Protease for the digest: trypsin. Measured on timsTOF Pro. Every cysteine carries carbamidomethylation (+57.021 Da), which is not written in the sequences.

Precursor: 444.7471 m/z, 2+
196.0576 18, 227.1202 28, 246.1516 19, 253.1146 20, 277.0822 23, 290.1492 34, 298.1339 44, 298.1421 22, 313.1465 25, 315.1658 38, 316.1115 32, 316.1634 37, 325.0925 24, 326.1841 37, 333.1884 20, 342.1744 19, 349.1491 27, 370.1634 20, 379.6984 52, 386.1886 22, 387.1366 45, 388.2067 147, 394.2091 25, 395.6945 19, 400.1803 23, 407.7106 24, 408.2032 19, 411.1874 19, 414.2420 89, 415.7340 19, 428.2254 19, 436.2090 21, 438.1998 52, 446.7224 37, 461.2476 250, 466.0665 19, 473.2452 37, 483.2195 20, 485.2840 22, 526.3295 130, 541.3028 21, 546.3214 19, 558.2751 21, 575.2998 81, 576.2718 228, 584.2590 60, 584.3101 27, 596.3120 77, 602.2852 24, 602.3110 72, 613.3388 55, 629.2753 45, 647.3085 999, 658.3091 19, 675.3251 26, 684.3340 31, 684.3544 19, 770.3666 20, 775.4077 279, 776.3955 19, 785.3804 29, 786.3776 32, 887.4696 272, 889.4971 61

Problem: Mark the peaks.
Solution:
ion	m/z
internal KAD	315.1658
y3-NH3	316.1634
y3	333.1884
y8-NH3++	379.6984
y8++	388.2067
y5	461.2476
y6	576.2718
y7	647.3085
y8	775.4077

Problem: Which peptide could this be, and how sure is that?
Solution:
1. LKADGAGTR (99%)

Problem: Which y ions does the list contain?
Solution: y3, y5, y6, y7 and y8.

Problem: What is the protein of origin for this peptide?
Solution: Two-component response regulator (CCNA_01208, A0A0H3C6S3), residues 69 to 77.